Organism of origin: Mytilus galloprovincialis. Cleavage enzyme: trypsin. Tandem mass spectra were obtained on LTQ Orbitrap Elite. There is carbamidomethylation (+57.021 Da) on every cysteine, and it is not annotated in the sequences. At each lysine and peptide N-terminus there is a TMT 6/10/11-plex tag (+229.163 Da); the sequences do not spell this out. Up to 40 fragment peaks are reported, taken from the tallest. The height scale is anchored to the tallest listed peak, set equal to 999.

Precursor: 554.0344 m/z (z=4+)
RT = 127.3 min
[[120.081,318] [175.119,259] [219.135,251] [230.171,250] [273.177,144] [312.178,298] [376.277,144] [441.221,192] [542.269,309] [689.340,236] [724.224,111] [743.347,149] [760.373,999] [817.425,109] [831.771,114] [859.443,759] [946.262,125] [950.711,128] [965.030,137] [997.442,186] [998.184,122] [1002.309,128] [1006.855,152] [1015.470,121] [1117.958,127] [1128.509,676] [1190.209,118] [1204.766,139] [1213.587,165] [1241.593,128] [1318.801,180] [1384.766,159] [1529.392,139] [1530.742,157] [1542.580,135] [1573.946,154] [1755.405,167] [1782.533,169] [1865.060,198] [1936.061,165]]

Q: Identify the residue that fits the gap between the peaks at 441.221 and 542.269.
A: gap=101.048; residue=threonine (T); residue mass=101.048

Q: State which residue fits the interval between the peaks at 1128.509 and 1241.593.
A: They sit 113.084 apart, and that matches leucine or isoleucine (L/I) (residue mass 113.084).

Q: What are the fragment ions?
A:
* 120.081 = imm. F
* 175.119 = y1
* 230.171 = intact tag
* 312.178 = y2
* 441.221 = y3
* 542.269 = y4
* 689.340 = y5
* 743.347 = y6-NH3
* 760.373 = y6
* 859.443 = y7
* 997.442 = b7-NH3
* 1128.509 = b8
* 1241.593 = b9

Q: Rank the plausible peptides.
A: DRPDEDGNLLVAFTEHR (99%)

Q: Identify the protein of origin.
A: Sulfhydryl light chain (MGAL_10B030682, A0A8B6HRK0), residues 495 to 511.

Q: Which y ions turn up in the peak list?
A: y1, y2, y3, y4, y5, y6 and y7.

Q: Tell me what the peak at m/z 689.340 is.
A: m/z 689.340 represents y5, namely the last 5 residues (FTEHR), charge 1+.